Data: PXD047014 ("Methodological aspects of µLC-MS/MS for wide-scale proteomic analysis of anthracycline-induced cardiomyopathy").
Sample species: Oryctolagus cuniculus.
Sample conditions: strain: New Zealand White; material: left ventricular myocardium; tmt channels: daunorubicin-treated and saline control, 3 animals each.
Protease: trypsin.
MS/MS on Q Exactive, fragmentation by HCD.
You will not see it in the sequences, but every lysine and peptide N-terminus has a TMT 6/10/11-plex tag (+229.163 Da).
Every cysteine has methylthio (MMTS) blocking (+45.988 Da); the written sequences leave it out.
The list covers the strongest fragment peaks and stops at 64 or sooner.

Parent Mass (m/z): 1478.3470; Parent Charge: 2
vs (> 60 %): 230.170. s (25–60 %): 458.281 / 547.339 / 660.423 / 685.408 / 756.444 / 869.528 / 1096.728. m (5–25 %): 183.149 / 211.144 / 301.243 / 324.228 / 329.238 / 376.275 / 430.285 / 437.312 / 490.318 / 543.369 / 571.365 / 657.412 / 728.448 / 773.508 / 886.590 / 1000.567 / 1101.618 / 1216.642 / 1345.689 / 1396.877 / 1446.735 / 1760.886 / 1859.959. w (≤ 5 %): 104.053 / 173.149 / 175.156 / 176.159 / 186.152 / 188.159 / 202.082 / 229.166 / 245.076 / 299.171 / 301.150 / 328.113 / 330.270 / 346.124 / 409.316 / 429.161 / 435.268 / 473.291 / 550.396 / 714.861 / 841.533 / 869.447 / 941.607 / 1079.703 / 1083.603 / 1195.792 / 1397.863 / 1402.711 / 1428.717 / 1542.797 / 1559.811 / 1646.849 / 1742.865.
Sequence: VELNALMTDETISNVPILILGNK [99%]
Modified residues: only the fixed ones; Molecular formula: C126[13C]8H229N29[15N]2O40S; Share of listed intensity explained: 93%; Bonds covered: 21 of 22; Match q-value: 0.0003; Neutral mass: 2954.679 Da; Order taken from the database: P16-I17
Labelled peaks:
m/z 230.170: tag ion
m/z 458.281: b2
m/z 756.444: b5
m/z 869.528: b6
m/z 547.339: y3
m/z 1096.728: y8
m/z 685.408: b4
m/z 660.423: y4
m/z 329.238: b1
m/z 571.365: b3
m/z 376.275: y1
m/z 301.243: a1
m/z 1000.567: b7
m/z 324.228: internal PIL
m/z 211.144: internal PI
m/z 773.508: y5
m/z 886.590: y6
m/z 490.318: y2
m/z 1216.642: b9
m/z 430.285: a2
m/z 183.149: internal PI-CO
m/z 728.448: a5
m/z 1446.735: b11
m/z 1101.618: b8
m/z 1345.689: b10
m/z 1760.886: b14
m/z 437.312: internal PILI
m/z 1859.959: b15
m/z 543.369: a3
m/z 1396.877: y11
m/z 657.412: a4
m/z 346.124: internal TDE
m/z 841.533: a6
m/z 1195.792: y9
m/z 473.291: y2-NH3
m/z 1559.811: b12
m/z 299.171: internal LNA
m/z 301.150: internal SNV
m/z 1428.717: b11-H2O
m/z 550.396: internal PILIL
m/z 1083.603: b8-H2O
m/z 328.113: internal TDE-H2O
m/z 245.076: internal DE
m/z 202.082: internal SN
m/z 1079.703: y8-NH3
m/z 1542.797: b12-NH3
m/z 1646.849: b13
m/z 104.053: M immonium